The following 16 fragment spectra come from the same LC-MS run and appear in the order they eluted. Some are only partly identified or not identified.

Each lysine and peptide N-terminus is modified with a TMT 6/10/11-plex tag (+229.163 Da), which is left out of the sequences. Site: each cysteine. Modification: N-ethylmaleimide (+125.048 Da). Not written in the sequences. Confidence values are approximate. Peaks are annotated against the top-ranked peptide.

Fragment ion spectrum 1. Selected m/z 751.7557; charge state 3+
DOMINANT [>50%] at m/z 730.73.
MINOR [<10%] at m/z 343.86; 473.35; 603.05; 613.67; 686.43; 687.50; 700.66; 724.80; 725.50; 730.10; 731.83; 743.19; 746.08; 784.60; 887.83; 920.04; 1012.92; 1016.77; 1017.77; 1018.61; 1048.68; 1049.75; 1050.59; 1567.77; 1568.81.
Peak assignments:
473.35,y2+
686.43,y4+
343.86,y4++
1567.77,b9+
687.50,y4+ isotope
Match: WSFM(ox)NKPSDGRPK (prob. 60%)

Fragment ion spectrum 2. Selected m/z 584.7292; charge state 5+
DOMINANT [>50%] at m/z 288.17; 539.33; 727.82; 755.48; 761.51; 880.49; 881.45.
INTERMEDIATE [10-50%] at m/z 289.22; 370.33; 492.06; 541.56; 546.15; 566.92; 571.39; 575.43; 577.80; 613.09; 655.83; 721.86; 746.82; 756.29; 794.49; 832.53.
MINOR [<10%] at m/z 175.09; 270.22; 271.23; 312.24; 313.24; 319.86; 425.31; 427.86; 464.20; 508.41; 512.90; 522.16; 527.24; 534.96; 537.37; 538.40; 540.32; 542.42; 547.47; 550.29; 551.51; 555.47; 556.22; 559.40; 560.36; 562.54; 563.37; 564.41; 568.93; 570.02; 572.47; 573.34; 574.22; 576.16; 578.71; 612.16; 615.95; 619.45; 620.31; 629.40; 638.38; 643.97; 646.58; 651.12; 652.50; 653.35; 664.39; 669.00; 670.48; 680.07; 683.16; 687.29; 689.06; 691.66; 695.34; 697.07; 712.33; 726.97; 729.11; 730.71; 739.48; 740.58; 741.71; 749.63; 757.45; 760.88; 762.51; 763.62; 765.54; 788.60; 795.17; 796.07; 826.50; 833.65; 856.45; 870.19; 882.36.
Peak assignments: no ion series assigned
Match: no peptide assigned

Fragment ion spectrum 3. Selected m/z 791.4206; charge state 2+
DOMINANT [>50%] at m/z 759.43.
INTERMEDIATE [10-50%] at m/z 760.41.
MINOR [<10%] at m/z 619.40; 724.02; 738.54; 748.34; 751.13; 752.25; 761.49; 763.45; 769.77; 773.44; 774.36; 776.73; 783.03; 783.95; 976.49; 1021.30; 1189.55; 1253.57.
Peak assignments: no ion series assigned
Match: VTGSMNM(ox)LNLTR (prob. 50%); or VTGSM(ox)NMLNLTR (prob. 5%)

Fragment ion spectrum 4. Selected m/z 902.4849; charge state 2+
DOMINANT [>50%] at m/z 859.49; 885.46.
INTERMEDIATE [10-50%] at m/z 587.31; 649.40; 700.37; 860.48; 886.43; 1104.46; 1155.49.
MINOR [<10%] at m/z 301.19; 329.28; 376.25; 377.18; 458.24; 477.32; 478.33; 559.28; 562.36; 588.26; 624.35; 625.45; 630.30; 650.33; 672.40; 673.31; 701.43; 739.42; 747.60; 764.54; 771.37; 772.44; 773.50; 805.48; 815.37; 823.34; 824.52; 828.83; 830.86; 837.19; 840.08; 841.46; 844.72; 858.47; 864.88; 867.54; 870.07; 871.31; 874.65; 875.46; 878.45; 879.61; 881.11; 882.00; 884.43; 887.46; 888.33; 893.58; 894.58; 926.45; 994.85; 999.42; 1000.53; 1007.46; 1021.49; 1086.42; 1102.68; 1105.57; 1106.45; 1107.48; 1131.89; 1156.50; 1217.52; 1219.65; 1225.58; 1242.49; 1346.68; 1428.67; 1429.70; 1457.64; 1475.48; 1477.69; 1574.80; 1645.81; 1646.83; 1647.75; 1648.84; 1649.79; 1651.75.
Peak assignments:
376.25,y1+
649.40,y3+
878.45,y5+
1104.46,y7+
1217.52,y8+
1346.68,y9+
458.24,b2+
587.31,b3+
700.37,b4+
926.45,b6+
1155.49,b8+
1428.67,b10+
559.28,a3+
672.40,a4+
893.58,parent-H2O++
377.18,y1+ isotope
588.26,b3+ isotope
650.33,y3+ isotope
701.43,b4+ isotope
1105.57,y7+ isotope
1156.50,b8+ isotope
1429.70,b10+ isotope
Match: VEEIPENDSWK (prob. 99%)
Calculated monoisotopic mass: 1802.9456 Da
Intensity explained: 35%
From protein: GDP-fucose protein O-fucosyltransferase 4 (Fut11, Q8BHC9)
Stretches of unproven order: V1-E2, P5-E6, N7-D8, S9-W10

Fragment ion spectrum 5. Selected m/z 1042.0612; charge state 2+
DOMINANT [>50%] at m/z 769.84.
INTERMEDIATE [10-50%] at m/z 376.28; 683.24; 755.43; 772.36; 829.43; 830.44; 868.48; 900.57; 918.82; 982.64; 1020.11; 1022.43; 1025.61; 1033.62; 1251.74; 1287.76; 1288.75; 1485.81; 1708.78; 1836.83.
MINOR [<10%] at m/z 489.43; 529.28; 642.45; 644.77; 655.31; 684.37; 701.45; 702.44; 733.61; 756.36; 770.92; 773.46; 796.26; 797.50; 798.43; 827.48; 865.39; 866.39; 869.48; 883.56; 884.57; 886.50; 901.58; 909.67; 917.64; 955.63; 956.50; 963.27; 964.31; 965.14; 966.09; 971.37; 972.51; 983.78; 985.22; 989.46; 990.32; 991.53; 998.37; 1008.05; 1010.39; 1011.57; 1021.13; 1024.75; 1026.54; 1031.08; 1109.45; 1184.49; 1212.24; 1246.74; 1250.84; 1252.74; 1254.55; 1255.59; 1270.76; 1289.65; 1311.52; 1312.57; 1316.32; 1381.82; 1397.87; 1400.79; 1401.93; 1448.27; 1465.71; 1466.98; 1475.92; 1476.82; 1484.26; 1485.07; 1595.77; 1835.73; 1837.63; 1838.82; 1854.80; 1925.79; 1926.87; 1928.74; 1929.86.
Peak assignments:
376.28,y1+
489.43,y2+
772.36,y4+
829.43,y5+
900.57,y6+
1025.61,b6+
1254.55,b9+
1311.52,b10+
755.43,y4-NH3+
883.56,y6-NH3+
642.45,b3-H2O+
756.36,y4-NH3+ isotope
901.58,y6+ isotope
1026.54,b6+ isotope
1312.57,b10+ isotope
Match: CTTDHISAAGPWLK (prob. 90%)
Calculated monoisotopic mass: 2082.0974 Da
Intensity explained: 16%
From protein: Aconitate hydratase, mitochondrial (Aco2, Q99KI0)
Stretches of unproven order: C1-I6, S7-A8, P11-W12

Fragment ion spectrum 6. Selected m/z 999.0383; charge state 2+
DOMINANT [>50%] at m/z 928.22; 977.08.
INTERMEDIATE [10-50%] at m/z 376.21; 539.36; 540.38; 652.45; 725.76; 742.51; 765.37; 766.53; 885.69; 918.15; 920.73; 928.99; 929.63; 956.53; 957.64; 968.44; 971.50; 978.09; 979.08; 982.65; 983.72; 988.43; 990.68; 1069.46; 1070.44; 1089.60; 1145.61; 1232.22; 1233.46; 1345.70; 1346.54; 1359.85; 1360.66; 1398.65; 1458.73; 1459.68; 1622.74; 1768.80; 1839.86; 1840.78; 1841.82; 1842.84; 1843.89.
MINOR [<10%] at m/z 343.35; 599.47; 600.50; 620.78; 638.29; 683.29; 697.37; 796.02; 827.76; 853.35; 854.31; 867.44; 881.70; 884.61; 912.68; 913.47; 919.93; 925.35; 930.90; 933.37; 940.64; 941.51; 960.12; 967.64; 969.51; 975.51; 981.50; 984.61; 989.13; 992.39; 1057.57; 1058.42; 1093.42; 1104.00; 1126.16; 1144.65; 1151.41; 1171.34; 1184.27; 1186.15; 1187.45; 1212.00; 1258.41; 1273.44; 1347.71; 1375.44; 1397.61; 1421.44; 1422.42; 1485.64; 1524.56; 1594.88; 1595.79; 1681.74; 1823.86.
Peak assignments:
539.36,y2+
652.45,y3+
765.37,y4+
928.22,y5+
1057.57,y6+
1144.65,y7+
1359.85,y9+
638.29,b4+
853.35,b6+
940.64,b7+
1069.46,b8+
1345.70,b10+
1458.73,b11+
697.37,a5+
376.21,y1+ or a2+
540.38,y2+ isotope
1058.42,y6+ isotope
Match: SSSFSQSEYLIYK (prob. 99%)
Calculated monoisotopic mass: 1996.0559 Da
Intensity explained: 21%
From protein: Protein mono-ADP-ribosyltransferase PARP3 (Parp3, Q3ULW8)
Stretches of unproven order: S1-F4, S5-Q6, Y12-K13

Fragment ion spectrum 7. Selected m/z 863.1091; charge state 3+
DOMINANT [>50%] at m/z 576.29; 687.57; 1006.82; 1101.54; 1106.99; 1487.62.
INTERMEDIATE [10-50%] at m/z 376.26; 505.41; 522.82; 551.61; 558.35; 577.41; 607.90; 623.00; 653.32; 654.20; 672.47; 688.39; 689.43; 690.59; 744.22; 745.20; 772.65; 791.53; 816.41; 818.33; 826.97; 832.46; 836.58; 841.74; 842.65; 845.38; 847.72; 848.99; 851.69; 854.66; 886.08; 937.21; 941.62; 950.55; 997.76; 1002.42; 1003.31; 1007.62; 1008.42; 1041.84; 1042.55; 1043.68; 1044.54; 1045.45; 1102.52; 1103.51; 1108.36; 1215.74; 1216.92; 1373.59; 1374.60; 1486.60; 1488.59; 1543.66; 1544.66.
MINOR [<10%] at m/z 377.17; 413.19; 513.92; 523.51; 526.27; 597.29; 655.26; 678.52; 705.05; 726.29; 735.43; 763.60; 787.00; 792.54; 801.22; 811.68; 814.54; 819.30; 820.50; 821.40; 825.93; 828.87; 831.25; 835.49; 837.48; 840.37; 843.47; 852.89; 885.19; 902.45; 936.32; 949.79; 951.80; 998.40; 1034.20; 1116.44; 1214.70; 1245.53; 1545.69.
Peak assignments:
376.26,y1+
505.41,y2+
576.29,y3+
689.43,y4+
818.33,y5+
1044.54,y7+
522.82,y7++
1101.54,y8+
1214.70,y9+
607.90,y9++
672.47,y10++
653.32,b3+
816.41,b4+
1002.42,b6+
1116.44,b7+
1373.59,b9+
687.57,b9++
1486.60,b10+
744.22,b10++
1543.66,b11+
772.65,b11++
1006.82,b15++
1106.99,b17++
848.99,y13-H2O++
845.38,a5+
577.41,y3+ isotope
690.59,y4+ isotope
819.30,y5+ isotope
1045.45,y7+ isotope
1102.52,y8+ isotope
1544.66,b11+ isotope
Match: M(ox)LYYGENQELGPEEIAEK (prob. 99%)
Calculated monoisotopic mass: 2586.2929 Da
Intensity explained: 48%
From protein: Laminin subunit alpha-4 (Lama4, P97927)
Stretches of unproven order: M1-Y3, G5-E6, P12-E13

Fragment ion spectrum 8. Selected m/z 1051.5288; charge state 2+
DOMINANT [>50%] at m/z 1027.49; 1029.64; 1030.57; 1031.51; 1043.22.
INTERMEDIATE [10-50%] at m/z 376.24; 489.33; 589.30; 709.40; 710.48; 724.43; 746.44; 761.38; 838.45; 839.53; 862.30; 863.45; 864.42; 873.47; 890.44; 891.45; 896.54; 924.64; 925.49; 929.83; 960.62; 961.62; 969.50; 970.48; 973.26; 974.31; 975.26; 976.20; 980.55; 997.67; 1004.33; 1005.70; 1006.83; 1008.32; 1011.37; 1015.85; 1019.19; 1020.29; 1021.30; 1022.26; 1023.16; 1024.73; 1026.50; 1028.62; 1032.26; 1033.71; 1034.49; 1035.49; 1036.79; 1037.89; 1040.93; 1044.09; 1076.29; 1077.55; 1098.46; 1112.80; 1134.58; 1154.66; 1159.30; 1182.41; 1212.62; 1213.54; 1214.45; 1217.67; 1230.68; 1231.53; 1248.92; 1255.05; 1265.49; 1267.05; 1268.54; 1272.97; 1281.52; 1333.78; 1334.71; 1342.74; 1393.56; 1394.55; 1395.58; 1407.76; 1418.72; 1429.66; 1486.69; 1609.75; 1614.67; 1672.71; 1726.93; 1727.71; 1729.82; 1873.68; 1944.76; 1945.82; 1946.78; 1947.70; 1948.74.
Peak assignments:
376.24,y1+
489.33,y2+
709.40,y4+
838.45,y5+
969.50,y6+
1026.50,y7+
1212.62,y8+
761.38,b5+
890.44,b6+
1393.56,b10+
589.30,a3+
862.30,a6+
839.53,y5+ isotope
970.48,y6+ isotope
1213.54,y8+ isotope
Match: NSWGSEWGMEGYIK (prob. 90%)
Calculated monoisotopic mass: 2101.0345 Da
Intensity explained: 14%
From protein: Procathepsin L (Ctsl, P06797)
Stretches of unproven order: N1-S5, G11-Y12

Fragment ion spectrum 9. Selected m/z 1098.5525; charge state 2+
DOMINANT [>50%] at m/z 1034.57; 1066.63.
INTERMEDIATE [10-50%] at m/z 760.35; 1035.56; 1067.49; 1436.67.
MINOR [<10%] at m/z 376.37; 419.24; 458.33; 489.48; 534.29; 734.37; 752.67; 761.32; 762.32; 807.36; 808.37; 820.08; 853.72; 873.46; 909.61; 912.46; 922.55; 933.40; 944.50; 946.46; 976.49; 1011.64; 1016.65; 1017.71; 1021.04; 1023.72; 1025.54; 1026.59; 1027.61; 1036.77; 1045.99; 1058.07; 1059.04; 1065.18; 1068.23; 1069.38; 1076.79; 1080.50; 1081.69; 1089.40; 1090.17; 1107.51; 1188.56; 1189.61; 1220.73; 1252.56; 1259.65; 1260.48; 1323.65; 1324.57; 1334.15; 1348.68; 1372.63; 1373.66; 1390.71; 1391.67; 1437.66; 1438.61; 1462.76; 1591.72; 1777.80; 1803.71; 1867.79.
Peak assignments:
419.24,y3+
534.29,y4+
760.35,y6+
873.46,y7+
944.50,y8+
1107.51,y9+
976.49,b6+
1252.56,b8+
1323.65,b9+
1436.67,b10+
761.32,y6+ isotope
1324.57,b9+ isotope
1437.66,b10+ isotope
Match: VEM(ox)ENQIYAIPEDIMR (prob. 90%)
Calculated monoisotopic mass: 2195.0805 Da
Intensity explained: 15%
From protein: Hexokinase-2 (Hk2, O08528)
Stretches of unproven order: V1-Q6, P11-E12, I14-R16

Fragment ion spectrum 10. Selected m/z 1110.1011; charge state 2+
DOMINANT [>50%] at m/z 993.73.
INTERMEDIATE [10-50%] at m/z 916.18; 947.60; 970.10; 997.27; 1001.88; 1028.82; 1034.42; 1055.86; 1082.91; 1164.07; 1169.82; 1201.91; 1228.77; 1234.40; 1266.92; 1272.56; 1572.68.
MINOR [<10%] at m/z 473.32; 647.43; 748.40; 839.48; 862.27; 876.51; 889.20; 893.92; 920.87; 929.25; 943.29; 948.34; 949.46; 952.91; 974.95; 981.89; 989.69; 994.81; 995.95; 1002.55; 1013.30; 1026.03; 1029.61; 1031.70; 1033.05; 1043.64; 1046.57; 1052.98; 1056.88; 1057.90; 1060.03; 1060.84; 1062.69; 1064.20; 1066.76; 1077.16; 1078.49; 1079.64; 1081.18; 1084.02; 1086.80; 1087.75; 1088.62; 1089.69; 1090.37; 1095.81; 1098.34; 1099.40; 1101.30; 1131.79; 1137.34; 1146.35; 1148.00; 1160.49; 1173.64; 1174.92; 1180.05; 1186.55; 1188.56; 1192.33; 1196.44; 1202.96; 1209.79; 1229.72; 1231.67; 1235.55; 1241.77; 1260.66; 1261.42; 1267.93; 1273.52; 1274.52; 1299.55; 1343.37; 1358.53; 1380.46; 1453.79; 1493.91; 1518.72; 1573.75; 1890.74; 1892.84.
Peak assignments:
647.43,y4+
876.51,y6+
947.60,y7+
1046.57,y8+
1518.72,y11+
473.32,b3+
1173.64,b8+
1272.56,b9+
1572.68,b12+
1273.52,b9+ isotope
1573.75,b12+ isotope
Match: VSGVECMIVANDATVK (prob. 90%)
Calculated monoisotopic mass: 2218.1743 Da
Intensity explained: 10%
From protein: Methylcrotonoyl-CoA carboxylase beta chain, mitochondrial (Mccc2, Q3ULD5)
Stretches of unproven order: V1-G3, V4-E5, C6-I8, N11-D12, A13-K16

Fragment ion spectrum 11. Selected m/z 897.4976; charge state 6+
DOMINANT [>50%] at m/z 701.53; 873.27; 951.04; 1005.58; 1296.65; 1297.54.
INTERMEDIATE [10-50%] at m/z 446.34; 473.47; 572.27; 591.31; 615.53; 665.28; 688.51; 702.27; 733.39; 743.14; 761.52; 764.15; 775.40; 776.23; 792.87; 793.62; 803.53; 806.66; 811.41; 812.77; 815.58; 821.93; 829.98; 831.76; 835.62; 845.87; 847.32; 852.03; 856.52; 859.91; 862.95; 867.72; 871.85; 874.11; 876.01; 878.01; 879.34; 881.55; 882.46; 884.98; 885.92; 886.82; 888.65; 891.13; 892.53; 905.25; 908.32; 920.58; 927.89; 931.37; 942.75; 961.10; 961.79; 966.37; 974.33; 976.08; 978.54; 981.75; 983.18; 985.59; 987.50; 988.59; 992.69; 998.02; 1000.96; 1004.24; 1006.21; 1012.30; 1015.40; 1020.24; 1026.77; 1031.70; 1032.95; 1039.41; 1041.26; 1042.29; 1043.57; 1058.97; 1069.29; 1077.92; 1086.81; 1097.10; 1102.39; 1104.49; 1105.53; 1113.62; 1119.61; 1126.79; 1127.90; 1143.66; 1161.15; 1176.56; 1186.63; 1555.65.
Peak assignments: no ion series assigned
Match: unassigned

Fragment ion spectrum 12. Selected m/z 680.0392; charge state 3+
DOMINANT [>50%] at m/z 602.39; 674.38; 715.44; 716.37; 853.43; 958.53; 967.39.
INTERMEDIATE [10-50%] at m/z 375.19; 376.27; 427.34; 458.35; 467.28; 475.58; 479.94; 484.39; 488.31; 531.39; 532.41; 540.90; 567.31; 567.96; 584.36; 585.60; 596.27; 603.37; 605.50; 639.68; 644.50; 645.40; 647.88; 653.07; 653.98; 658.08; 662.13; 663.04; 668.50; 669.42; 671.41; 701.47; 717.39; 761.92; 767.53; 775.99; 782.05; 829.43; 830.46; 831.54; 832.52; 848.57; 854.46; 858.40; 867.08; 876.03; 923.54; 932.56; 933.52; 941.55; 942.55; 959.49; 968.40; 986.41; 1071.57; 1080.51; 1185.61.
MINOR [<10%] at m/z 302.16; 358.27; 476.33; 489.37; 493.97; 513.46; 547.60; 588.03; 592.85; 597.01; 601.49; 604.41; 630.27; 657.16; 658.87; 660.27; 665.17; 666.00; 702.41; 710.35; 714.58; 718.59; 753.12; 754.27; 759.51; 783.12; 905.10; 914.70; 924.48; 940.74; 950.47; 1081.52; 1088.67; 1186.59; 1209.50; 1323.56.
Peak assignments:
375.19,y3+
488.31,y4+
716.37,y5+
853.43,y6+
427.34,y6++
967.39,y7+
484.39,y7++
1080.51,y8+
540.90,y8++
1209.50,y9+
605.50,y9++
1323.56,y10+
848.57,y14++
531.39,b3+
602.39,b4+
715.44,b5+
829.43,b6+
958.53,b7+
1071.57,b8+
1185.61,b9+
775.99,b11++
832.52,b12++
876.03,b13++
932.56,b14++
950.47,y7-NH3+
867.08,b13-H2O++
584.36,b4-H2O+ or b9-H2O++
662.13,b10++ or y10++
674.38,parent-H2O+++
489.37,y4+ isotope
603.37,b4+ isotope
717.39,y5+ isotope
830.46,b6+ isotope
854.46,y6+ isotope
959.49,b7+ isotope
968.40,y7+ isotope
1081.52,y8+ isotope
1186.59,b9+ isotope
Match: LTSAINELNHCLSLR (prob. 99%)
Calculated monoisotopic mass: 2037.0880 Da
Intensity explained: 59%
From protein: Bifunctional glutamate/proline--tRNA ligase (Eprs1, Q8CGC7)
Stretches of unproven order: T2-S3

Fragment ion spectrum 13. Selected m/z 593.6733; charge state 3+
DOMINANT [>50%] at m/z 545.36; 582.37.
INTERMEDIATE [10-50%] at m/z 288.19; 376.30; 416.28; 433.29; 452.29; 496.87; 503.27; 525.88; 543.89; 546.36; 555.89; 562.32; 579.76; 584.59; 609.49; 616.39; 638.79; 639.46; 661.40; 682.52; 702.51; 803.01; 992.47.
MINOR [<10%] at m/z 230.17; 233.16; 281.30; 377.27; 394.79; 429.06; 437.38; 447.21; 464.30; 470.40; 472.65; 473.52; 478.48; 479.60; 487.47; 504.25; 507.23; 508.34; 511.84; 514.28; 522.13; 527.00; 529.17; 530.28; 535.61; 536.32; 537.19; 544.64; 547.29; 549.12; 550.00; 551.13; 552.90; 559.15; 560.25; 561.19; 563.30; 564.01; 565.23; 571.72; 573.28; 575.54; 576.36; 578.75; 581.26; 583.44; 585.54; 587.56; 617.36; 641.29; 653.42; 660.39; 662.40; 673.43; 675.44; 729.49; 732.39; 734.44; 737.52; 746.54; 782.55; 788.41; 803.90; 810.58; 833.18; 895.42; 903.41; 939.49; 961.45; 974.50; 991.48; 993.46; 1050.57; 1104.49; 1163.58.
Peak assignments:
288.19,y2+
416.28,y3+
503.27,y4+
616.39,y5+
729.49,y6+
991.48,y8+
732.39,y12++
464.30,b2+
660.39,b4+
788.41,b5+
903.41,b6+
452.29,b6++
1050.57,b7+
525.88,b7++
1163.58,b8+
582.37,b8++
638.79,b9++
682.52,b10++
746.54,b11++
803.01,b12++
504.25,y4+ isotope
617.36,y5+ isotope
Match: SFPVQDFLLSQLR (prob. 90%)
Calculated monoisotopic mass: 1777.9930 Da
Intensity explained: 36%
From protein: Prolyl 3-hydroxylase 3 (P3h3, Q8CG70)
Stretches of unproven order: P3-V4

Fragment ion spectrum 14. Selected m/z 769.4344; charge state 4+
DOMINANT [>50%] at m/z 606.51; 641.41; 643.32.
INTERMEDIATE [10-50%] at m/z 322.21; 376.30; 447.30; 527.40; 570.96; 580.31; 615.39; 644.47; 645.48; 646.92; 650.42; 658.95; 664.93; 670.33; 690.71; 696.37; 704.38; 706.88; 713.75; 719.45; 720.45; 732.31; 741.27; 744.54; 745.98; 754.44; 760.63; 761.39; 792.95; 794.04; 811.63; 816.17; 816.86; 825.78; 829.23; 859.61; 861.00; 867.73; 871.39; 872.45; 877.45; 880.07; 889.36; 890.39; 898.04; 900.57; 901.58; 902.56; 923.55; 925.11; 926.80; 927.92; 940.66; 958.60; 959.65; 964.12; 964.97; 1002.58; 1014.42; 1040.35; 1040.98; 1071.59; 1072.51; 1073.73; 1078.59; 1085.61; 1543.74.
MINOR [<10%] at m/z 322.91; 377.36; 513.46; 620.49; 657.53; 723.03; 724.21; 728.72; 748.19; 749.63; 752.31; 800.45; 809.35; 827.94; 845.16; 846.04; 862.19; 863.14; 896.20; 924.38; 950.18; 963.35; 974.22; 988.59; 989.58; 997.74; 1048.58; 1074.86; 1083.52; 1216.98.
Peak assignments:
376.30,y1+
447.30,y2+
643.32,y4+
1048.58,y7+
816.17,y13++
880.07,y14++
923.55,y15++
1002.58,y17++
800.45,b6+
958.60,b8+
1071.59,b9+
658.95,b12++
723.03,b13++
1543.74,b14+
754.44,y5-H2O+
871.39,b7+ or b16++
377.36,y1+ isotope
644.47,y4+ isotope
1072.51,b9+ isotope
Match: LSAGELASLSASQVPTALTFEEPVAK (prob. 99%)
Calculated monoisotopic mass: 3073.6953 Da
Intensity explained: 26%
Stretches of unproven order: L1-L6, A7-S8, S10-A11, P15-T19, F20-E22, P23-V24

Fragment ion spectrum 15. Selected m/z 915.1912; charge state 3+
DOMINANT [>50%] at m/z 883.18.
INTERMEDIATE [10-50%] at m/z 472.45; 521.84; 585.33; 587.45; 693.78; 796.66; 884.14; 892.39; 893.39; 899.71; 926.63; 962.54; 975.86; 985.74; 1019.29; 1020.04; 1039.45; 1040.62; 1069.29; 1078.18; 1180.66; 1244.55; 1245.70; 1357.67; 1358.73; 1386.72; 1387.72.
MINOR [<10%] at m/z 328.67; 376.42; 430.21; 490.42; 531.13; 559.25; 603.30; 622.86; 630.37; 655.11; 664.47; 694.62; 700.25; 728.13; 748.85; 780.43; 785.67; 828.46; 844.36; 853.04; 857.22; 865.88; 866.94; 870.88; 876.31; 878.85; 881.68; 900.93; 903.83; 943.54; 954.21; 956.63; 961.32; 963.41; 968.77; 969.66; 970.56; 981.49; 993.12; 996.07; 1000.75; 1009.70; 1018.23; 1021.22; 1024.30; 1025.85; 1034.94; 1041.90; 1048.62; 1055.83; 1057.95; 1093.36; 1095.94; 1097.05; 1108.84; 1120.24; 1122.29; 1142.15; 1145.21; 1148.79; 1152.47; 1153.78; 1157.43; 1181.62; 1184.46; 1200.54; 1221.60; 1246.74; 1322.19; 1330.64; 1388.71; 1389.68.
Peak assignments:
892.39,y6+
1039.45,y7+
1152.47,y8+
1386.72,y10+
693.78,y10++
430.21,b2+
559.25,b3+
1244.55,b10+
622.86,b10++
1357.67,b11+
796.66,b13++
853.04,b14++
1078.18,b18++
883.18,y14-H2O++
926.63,b15++ or y15-H2O++
1040.62,y7+ isotope
1245.70,b10+ isotope
1358.73,b11+ isotope
1387.72,y10+ isotope
Match: TVEPFASVIALPHLFSSEVNK (prob. 99%)
Calculated monoisotopic mass: 2742.5362 Da
Intensity explained: 36%
From protein: Large ribosomal subunit protein uL1m (Mrpl1, Q99N96)
Stretches of unproven order: T1-V2, P4-A10, P12-H13, S16-E18, V19-K21

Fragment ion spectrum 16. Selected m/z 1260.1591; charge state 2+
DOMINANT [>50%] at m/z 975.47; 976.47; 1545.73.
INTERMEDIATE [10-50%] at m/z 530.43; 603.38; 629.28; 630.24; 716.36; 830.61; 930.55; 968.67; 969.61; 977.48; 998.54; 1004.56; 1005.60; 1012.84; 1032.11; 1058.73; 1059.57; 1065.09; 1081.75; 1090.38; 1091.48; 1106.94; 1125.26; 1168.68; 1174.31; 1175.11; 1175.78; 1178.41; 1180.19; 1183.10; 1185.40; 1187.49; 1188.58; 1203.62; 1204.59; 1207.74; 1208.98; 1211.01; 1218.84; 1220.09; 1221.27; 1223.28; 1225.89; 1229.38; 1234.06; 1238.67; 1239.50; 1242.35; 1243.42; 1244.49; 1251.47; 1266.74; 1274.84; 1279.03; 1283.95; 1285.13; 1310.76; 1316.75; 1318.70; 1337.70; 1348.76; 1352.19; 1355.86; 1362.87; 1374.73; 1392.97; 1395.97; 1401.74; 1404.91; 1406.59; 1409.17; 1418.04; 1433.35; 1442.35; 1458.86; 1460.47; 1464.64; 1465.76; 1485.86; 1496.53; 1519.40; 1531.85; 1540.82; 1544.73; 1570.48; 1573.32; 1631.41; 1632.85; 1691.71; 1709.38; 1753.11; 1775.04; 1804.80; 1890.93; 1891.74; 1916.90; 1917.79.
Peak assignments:
603.38,y5+
975.47,y9+
1090.38,y10+
1203.62,y11+
1890.93,y17+
530.43,b3+
629.28,b4+
716.36,b5+
930.55,b7+
1058.73,b8+
1187.49,b9+
1316.75,b10+
1544.73,b12+
1916.90,b16+
976.47,y9+ isotope
1059.57,b8+ isotope
1188.58,b9+ isotope
1204.59,y11+ isotope
Match: SVNVSLTQEELDSGLDELSVR (prob. 90%)
Calculated monoisotopic mass: 2518.2965 Da
Intensity explained: 23%
From protein: PALM2-AKAP2 fusion protein (Pakap, O54931)
Stretches of unproven order: S1-N3, L6-T7, S13-D16, E17-R21

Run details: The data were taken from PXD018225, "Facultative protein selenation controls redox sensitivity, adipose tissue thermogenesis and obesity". In terms of species, the sample is from Mus musculus. Digest: trypsin. The peptide ions were fragmented by CID; the mass spectrometer was LTQ Orbitrap Velos. Fragment m/z values are accurate only to about 0.5.